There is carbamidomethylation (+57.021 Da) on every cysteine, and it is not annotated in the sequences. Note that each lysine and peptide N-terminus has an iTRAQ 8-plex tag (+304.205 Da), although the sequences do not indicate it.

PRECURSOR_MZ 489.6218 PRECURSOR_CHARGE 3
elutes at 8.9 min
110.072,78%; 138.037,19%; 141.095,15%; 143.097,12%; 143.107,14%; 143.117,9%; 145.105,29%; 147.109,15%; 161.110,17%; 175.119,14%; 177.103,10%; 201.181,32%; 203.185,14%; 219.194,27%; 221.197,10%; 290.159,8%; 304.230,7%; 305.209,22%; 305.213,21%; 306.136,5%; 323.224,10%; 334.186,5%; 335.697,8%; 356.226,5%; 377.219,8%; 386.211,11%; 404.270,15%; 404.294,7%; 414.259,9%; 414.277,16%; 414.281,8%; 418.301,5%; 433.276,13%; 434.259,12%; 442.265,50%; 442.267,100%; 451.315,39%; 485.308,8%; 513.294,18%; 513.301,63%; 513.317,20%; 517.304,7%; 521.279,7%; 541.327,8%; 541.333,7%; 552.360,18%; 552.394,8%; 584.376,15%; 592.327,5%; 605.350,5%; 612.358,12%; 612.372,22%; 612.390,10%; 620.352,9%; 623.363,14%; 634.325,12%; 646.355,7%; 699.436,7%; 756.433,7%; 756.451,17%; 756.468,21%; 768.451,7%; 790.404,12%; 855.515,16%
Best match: HAVVGFTK - 99%
Modified residues: only the fixed ones
Elemental formula: C54[13C]14H111N17[15N]2O16
Calculated monoisotopic mass: 1465.8867 Da
Error: -29.3 ppm
Explained intensity: 43%
Bond coverage: 7 of 7
Precursor neutral mass: 1465.844 Da
Annotated peaks: {"b1": 442.27, "imm. H": 110.07, "b2": 513.30, "y1": 451.32, "tag ion": 305.21, "b3": 612.37, "y7^2": 513.32, "y2": 552.36, "y4": 756.45, "a1": 414.28, "y5": 855.52, "a3": 584.38, "a2": 485.31, "b5": 768.45, "y3": 699.44, "b4^2": 356.23}

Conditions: Biological source: Arachis hypogaea. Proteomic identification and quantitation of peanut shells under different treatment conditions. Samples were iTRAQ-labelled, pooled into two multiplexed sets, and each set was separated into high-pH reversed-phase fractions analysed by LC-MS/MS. Sample conditions: run type: fraction series; material: shell; extract: high-pH reversed-phase peptide fraction; itraq channels: mixed treatment conditions. The digest was prepared with trypsin. Analysis was carried out on TripleTOF 5600.